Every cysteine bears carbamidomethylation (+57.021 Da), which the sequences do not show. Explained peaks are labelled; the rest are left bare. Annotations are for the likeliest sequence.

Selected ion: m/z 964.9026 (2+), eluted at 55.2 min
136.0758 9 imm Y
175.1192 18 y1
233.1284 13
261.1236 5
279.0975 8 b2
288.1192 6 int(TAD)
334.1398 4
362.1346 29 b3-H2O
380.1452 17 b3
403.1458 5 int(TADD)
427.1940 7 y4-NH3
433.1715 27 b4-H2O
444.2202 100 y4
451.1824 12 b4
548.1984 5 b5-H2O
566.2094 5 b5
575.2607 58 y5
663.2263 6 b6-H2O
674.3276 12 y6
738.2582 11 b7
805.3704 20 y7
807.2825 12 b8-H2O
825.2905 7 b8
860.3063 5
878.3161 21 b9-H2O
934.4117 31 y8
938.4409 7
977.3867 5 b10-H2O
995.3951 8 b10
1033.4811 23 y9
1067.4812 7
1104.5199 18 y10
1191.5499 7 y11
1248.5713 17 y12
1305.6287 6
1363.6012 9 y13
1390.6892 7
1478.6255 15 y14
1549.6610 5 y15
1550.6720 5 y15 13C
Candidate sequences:
1) S(fo)YTADDGSAVEMVMPGDR (0.55)
2) (fo)-SYTADDGSAVEMVMPGDR (0.30)
Precursor neutral mass: 1927.791 Da

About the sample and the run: Sample from Synechocystis sp. PCC 6803 substr. GT-I. Recorded for this sample: strain: PCC 6803 substrain GT-I; material: cells; medium: BG-11; setting: turbidostat photobioreactor, artificial day-night light regime, 7% CO2. Digestion was done with trypsin. The mass spectrometer used was Q Exactive HF, with HCD as the fragmentation method.